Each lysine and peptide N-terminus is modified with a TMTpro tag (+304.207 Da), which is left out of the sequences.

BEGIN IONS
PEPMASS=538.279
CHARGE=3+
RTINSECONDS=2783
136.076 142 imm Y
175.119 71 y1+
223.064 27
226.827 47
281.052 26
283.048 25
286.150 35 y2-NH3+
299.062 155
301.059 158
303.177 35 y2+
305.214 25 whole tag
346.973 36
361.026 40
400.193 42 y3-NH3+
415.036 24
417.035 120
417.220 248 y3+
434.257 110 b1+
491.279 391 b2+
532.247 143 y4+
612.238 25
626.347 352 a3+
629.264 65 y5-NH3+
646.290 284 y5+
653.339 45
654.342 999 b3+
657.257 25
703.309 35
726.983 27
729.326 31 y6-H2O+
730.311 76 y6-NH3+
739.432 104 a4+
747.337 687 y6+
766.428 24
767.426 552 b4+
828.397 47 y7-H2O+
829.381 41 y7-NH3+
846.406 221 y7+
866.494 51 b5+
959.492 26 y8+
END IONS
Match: EGYLVTNDNQR
P(correct): 99%
Mods: only the fixed ones; Calculated monoisotopic mass: 1611.8177 Da; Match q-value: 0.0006; Protein's organism: Bdellovibrio bacteriovorus; Neutral mass: 1611.815 Da; Stretches of unproven order: none

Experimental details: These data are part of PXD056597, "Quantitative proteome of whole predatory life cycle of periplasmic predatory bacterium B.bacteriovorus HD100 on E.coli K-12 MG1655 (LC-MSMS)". Sample from Bdellovibrio bacteriovorus HD100. Sample conditions: strain: HD100 and K-12 MG1655; material: cell pellet; genotype: wild type; medium: Ca/HEPES buffer. Proteins were proteolysed with trypsin. Run on Orbitrap Fusion Lumos.